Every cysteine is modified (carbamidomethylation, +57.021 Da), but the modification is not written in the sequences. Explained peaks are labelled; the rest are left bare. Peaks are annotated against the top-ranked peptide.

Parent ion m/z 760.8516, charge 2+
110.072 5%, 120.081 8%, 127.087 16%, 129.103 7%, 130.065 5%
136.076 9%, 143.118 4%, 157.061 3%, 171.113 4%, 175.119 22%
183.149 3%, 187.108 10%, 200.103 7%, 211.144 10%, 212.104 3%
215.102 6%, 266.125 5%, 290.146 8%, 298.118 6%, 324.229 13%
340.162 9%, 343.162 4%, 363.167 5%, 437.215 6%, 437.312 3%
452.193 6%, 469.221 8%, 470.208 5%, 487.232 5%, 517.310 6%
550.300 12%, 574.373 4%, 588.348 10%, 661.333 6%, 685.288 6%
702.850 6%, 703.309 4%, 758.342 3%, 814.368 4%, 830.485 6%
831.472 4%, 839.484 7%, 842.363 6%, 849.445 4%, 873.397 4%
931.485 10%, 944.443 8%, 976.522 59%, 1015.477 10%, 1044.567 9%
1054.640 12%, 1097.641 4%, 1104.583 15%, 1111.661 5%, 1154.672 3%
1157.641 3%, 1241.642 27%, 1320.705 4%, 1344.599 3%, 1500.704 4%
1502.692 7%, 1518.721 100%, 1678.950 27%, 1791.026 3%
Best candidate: unidentified

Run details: This sample is of Enterobacter cloacae origin. The digest was prepared with trypsin. Instrument for these spectra: Q Exactive Plus. Peaks come from MaxQuant's processed lists, in which most multiply charged fragments are given as 1+.